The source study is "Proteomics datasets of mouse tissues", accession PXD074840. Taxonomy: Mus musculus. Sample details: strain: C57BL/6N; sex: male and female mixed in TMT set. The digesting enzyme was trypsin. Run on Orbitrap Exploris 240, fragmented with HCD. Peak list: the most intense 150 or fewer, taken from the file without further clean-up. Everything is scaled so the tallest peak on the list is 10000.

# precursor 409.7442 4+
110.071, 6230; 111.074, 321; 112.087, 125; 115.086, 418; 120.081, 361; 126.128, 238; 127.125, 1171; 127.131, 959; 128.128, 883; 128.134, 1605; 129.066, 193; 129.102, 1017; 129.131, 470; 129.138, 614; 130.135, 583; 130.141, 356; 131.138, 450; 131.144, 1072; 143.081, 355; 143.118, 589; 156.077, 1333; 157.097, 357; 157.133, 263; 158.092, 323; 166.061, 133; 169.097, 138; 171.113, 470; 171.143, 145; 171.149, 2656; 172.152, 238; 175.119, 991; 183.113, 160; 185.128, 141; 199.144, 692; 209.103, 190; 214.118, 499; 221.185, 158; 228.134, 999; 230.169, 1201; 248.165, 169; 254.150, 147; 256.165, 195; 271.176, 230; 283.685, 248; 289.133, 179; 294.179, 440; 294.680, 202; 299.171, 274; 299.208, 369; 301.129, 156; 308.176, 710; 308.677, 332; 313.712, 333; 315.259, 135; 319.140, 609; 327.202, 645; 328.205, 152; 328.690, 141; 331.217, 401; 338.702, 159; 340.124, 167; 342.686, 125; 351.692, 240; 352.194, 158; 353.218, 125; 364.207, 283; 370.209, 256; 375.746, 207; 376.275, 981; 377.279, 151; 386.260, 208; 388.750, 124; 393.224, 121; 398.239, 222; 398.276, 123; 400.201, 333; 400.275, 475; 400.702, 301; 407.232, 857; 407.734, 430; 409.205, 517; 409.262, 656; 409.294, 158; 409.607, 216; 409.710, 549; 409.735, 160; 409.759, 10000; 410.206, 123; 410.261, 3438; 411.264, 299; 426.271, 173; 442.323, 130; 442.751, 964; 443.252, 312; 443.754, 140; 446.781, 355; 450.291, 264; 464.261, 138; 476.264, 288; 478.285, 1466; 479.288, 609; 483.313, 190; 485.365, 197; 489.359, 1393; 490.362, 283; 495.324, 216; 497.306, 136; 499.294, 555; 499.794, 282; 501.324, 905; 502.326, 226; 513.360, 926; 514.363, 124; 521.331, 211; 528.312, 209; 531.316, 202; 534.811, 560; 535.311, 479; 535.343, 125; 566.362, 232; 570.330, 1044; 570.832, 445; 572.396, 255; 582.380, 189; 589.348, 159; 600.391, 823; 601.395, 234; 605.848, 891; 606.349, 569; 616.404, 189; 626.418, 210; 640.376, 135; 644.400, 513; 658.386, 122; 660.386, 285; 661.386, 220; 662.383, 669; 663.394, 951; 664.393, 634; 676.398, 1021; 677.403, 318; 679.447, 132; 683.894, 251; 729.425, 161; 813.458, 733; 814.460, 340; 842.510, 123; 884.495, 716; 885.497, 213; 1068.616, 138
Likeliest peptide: VVAGVAAALAHK(tmt)YH
Certainty: 99%
Mods: a TMT 6/10/11-plex tag on K12; Precursor mass error: +1.1 ppm; Matched intensity: 51%; Backbone bonds with an ion: 12 of 13; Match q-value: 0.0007; Precursor neutral mass: 1634.948 Da
Annotation: 156.08: y1, 319.14: y2, 676.40: y3, 338.70: y3^2+, 813.46: y4, 407.23: y4^2+, 884.50: y5, 442.75: y5^2+, 499.29: y6^2+, 1068.62: y7, 534.81: y7^2+, 570.33: y8^2+, 605.85: y9^2+, 683.89: y11^2+, 199.14: b2, 327.20: b4, 426.27: b5, 497.31: b6, 301.13: y2-H2O, 658.39: y3-H2O, 171.15: a2, 299.21: a4, 398.28: a5, 115.09: AA-CO internal, 129.07: AG internal, 129.10: GV-CO internal, 143.08: AA internal, 143.12: VA-CO internal, 157.10: GV internal, 157.13: AL-CO internal, 171.11: VA internal, 185.13: AL internal, 209.10: AH internal, 214.12: AAA internal, 228.13: VAG internal, 256.17: AAL internal, 299.17: AGVA internal, 393.22: ALAH internal, 495.32: HK(tmt) internal, 521.33: K(tmt)Y internal, 566.36: AHK(tmt) internal, 679.45: LAHK(tmt) internal, 729.43: AHK(tmt)Y internal, 110.07: immonium H, 230.17: whole tag, 126.13: reporter ion, 127.13: reporter ion, 127.13: reporter ion, 128.13: reporter ion, 128.13: reporter ion, 129.13: reporter ion, 129.14: reporter ion, 130.14: reporter ion, 130.14: reporter ion, 131.14: reporter ion, 131.14: reporter ion, 111.07: immonium H isotope, 172.15: a2 isotope, 328.21: b4 isotope, 407.73: y4^2+ isotope, 443.25: y5^2+ isotope, 443.75: y5^2+ 2nd isotope, 499.79: y6^2+ isotope, 535.31: y7^2+ isotope, 570.83: y8^2+ isotope, 606.35: y9^2+ isotope, 677.40: y3 isotope, 814.46: y4 isotope, 885.50: y5 isotope